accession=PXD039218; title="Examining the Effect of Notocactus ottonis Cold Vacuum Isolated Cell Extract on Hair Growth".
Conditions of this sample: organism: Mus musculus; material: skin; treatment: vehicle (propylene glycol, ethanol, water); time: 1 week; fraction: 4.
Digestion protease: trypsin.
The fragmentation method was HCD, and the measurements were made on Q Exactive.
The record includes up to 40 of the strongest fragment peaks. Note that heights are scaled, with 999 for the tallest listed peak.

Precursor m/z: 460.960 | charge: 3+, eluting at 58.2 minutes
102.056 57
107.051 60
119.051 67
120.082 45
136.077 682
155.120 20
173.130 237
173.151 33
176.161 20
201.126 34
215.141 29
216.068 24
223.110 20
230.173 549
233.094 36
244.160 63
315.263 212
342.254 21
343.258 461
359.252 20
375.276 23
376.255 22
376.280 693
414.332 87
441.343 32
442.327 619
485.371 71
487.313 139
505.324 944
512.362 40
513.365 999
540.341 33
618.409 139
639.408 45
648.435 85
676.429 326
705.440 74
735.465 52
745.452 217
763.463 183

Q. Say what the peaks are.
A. 102.06 [imm E], 136.08 [imm Y], 173.13 [SI-CO internal], 201.13 [SI internal], 230.17 [cleaved tag], 244.16 [y2-H2O(2+)], 315.26 [a1], 343.26 [b1], 359.25 [y1-NH3], 376.28 [y1], 414.33 [a2], 442.33 [b2], 485.37 [a3], 487.31 [y2-H2O], 505.32 [y2], 513.37 [b3], 618.41 [y3], 648.44 [a4], 676.43 [b4], 705.44 [y4], 735.47 [a5], 745.45 [b5-H2O], 763.46 [b5]

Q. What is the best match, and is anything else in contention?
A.
  (+229.16)-IVAYSIEK(+229.16) (confidence 0.99)